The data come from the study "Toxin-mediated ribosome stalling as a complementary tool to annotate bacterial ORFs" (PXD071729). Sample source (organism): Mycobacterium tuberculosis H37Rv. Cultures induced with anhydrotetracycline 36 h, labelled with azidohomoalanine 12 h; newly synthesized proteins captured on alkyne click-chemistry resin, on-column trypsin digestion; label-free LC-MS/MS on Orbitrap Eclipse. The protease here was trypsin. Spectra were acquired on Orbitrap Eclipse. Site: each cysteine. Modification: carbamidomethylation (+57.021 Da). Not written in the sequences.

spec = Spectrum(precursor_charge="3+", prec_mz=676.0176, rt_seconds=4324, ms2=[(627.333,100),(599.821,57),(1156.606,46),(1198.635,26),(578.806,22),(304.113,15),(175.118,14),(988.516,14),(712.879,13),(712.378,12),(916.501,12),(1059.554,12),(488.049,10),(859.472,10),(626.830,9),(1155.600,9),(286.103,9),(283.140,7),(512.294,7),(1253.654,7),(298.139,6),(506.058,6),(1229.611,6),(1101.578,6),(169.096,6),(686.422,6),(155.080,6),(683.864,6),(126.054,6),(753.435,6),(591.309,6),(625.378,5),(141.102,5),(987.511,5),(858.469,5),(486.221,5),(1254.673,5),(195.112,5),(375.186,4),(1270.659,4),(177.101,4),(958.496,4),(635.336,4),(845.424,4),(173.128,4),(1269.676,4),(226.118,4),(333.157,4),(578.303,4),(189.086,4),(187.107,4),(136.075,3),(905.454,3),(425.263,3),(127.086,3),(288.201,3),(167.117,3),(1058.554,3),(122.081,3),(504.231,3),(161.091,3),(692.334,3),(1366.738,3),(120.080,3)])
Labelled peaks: 175.118 is y1 +R; 288.201 is y2 +L; 425.263 is y3 +H; 512.294 is y4 +S; 625.378 is y5 +L; 753.435 is y6 +Q; 916.501 is y7 +Y; 1101.578 is y9 +GQ; 1198.635 is y10 +P; 599.821 is y10++; 1269.676 is y11 +A; 635.336 is y11++; 1366.738 is y12 +P; 683.864 is y12++; 712.378 is y13++ +G; 189.086 is b2 +TS; 304.113 is b3 +D; 504.231 is b5 +VT; 591.309 is y10-NH3++; 626.830 is y11-NH3++; 286.103 is b3-H2O; 486.221 is b5-H2O; 161.091 is a2; 226.118 is int(GPA); 283.140 is int(PGQ); 136.075 is imm(Y); 712.879 is y13++ isotope
Candidate peptides:
1. TSDVTVGPAPGQYQLSHLR [confident]
Modified residues: none
Chemical formula: C88H140N26O29
Calculated mass: 2025.0280 Da
Share of listed intensity explained: 41%
Source protein: Sulfate adenylyltransferase subunit 2 (cysD, P9WIK1)
Residues: 2-20